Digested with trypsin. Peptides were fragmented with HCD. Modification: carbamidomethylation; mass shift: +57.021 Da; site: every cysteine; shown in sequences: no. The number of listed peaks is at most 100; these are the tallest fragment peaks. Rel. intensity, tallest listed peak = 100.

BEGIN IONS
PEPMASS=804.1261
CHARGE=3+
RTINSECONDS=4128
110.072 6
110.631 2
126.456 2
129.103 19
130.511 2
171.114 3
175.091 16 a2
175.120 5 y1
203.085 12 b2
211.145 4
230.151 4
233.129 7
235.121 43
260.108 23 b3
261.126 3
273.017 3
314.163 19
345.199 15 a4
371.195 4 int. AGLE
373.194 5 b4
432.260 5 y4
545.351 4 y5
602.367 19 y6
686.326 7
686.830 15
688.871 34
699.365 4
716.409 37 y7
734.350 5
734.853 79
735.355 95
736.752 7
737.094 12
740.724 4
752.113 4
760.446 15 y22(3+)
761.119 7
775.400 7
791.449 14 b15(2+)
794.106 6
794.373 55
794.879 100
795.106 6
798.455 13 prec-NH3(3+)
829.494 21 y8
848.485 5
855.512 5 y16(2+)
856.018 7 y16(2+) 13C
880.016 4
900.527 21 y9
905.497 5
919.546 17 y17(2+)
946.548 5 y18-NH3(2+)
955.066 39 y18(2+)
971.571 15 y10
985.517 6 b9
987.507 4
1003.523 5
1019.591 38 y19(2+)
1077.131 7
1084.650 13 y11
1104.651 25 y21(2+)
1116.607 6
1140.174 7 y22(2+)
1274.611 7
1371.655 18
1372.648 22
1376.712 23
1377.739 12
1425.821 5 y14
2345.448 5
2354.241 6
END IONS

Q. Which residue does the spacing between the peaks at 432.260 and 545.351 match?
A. For a gap of 113.091, the match is leucine or isoleucine (L/I), with residue mass 113.084.

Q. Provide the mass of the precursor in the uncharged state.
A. Multiplying (m/z − 1.00728) by 3 gives a neutral mass of 2409.356 Da.

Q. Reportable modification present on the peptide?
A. No, none.

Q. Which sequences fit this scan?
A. MAGLEAQKRPLMLAALNGLSVAR
Reliability: 99%